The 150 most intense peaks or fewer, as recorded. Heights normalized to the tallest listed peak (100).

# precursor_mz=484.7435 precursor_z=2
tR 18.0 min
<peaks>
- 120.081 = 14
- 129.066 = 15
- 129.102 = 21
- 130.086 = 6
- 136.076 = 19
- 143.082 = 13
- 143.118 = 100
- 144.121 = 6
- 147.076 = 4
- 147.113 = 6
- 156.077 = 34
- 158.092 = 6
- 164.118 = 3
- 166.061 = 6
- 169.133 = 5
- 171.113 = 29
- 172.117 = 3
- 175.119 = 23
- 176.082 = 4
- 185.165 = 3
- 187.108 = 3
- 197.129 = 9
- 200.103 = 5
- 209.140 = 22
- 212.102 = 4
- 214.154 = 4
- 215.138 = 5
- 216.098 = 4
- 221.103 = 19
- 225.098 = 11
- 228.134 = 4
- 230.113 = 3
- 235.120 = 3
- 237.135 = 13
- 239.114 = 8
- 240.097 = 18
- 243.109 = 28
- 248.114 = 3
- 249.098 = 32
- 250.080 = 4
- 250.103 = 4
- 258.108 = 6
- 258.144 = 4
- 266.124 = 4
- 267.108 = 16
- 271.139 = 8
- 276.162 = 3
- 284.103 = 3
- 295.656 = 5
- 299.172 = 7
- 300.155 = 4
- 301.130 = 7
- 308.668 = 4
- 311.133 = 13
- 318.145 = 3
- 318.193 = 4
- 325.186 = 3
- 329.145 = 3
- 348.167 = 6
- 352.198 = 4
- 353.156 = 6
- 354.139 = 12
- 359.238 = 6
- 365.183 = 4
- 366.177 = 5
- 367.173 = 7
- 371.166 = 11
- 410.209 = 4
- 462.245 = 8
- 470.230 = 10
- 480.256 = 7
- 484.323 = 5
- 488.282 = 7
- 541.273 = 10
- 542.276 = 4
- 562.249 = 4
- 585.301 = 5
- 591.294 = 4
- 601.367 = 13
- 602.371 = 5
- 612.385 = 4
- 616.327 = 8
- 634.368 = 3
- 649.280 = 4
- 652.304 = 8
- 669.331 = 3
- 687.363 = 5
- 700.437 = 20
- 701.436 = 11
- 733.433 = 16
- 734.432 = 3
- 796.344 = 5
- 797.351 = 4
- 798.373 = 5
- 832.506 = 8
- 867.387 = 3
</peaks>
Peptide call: GIEQAVQSH 0.99
Mods: none
Elemental formula: C40H65N13O15
Explained intensity: 36%
Bonds covered: 7 of 8
Protein match: MICOS complex subunit Mic60 (Immt, Q8CAQ8)
Location: 547-555
Taxon: Mus musculus
Observed mass: 967.472 Da
Specificity: one end was not made by the enzyme
Order not shown by the fragments: G1-I2
Interpreted peaks: 156.077 = y1, 243.109 = y2, 371.166 = y3, 470.230 = y4, 541.273 = y5, 271.139 = y5^2, 669.331 = y6, 798.373 = y7, 171.113 = b2, 300.155 = b3, 225.098 = y2-H2O, 353.156 = y3-H2O, 354.139 = y3-NH3, 652.304 = y6-NH3, 143.118 = a2, 299.172 = QAV internal, 311.133 = EQA-H2O internal, 329.145 = EQA internal, 144.121 = a2 13C, 172.117 = b2 13C, 542.276 = y5 13C

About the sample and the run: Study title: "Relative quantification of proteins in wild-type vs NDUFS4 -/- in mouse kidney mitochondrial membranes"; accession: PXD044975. The sample material stems from Mus musculus. The sample: material: kidney mitochondrial membranes; genotype: wild type; health: healthy; time: age 4-5 weeks. The proteins had been digested by trypsin. Spectra from Q Exactive HF, fragmentation method HCD.